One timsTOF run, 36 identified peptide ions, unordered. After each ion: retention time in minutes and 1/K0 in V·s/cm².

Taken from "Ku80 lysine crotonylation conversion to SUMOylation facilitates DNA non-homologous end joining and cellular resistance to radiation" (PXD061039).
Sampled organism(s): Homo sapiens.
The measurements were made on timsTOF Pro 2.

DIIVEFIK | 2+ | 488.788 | 58.8 min | 0.837
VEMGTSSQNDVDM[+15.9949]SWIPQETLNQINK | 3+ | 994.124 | 59.1 min | 1.037
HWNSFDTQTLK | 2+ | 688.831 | 20.6 min | 0.966
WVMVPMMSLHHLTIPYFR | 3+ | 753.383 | 83.4 min | 0.917
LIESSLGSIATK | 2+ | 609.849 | 31.4 min | 0.929
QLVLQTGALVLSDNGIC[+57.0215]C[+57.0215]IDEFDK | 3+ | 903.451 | 78.9 min | 1.023
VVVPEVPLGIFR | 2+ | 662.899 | 75.0 min | 0.953
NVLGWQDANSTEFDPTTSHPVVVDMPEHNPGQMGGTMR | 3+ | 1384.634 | 57.5 min | 1.200
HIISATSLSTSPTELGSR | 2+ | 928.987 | 30.7 min | 1.141
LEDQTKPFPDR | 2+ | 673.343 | 9.5 min | 0.953
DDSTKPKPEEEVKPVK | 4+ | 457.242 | 5.8 min | 0.797
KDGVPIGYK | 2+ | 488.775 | 8.0 min | 0.832
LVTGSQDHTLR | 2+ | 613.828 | 6.3 min | 0.969
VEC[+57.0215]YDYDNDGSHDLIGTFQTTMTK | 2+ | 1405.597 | 52.6 min | 1.352
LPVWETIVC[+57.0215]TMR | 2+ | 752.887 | 72.5 min | 1.024
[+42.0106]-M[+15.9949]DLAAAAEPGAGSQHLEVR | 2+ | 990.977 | 36.9 min | 1.249
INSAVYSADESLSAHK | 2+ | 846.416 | 17.9 min | 1.111
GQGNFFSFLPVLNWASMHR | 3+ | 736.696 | 84.7 min | 0.964
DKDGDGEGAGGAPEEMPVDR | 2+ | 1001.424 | 14.8 min | 1.120
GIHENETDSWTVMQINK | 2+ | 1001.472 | 34.8 min | 1.178
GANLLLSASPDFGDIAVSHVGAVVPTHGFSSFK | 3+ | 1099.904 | 76.6 min | 1.145
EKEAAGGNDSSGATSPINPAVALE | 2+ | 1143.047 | 42.5 min | 1.217
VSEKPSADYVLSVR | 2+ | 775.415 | 24.4 min | 1.045
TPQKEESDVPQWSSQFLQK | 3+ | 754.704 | 39.8 min | 0.908
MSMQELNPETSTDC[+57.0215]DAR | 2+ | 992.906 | 30.2 min | 1.141
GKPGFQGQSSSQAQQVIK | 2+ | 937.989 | 10.1 min | 1.131
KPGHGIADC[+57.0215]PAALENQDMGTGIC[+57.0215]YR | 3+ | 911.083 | 32.3 min | 0.982
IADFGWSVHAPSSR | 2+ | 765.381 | 35.1 min | 1.077
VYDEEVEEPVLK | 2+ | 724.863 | 31.1 min | 1.016
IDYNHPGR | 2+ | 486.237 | 5.2 min | 0.813
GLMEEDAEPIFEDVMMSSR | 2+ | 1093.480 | 78.0 min | 1.218
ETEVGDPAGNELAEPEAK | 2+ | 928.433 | 24.4 min | 1.111
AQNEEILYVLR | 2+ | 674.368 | 48.9 min | 0.973
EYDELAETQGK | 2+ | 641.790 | 12.7 min | 0.939
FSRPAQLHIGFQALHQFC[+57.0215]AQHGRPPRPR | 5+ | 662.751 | 29.7 min | 0.936
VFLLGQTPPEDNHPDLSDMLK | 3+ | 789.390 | 66.8 min | 0.943